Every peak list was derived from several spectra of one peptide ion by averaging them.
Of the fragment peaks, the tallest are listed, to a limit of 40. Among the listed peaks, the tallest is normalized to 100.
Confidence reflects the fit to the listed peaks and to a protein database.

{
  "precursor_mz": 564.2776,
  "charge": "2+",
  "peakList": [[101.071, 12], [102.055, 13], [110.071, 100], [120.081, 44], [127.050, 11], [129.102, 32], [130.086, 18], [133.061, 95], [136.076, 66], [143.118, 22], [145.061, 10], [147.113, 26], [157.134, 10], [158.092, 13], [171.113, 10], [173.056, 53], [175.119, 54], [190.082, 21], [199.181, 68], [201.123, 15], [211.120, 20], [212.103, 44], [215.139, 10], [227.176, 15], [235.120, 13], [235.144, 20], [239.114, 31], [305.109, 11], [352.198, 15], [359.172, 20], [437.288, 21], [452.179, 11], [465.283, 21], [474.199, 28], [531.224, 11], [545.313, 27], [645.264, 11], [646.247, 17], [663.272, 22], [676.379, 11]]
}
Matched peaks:
133.061 y1
190.082 y2
305.109 y3
452.179 y4
663.272 y6
227.176 b2
465.283 b4
676.379 b6
173.056 y2-NH3
646.247 y6-NH3
199.181 a2
437.288 a4
211.120 int. TH-CO
212.103 int. PN
215.139 int. IT
235.120 int. HP
239.114 int. TH
352.198 int. ITH
359.172 int. PNF
474.199 int. PNFN(deam)
531.224 int. PNFN(deam)G
110.071 imm. H
120.081 imm. F
Peptide call: IITHPNFN(deam)GN (confident, 99%)
PTMs: deamidation on N8
Order not fixed by the main ion series: T3-H4, P5-N6

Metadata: Material from Escherichia coli was analysed. Spectra were acquired by HCD fragmentation.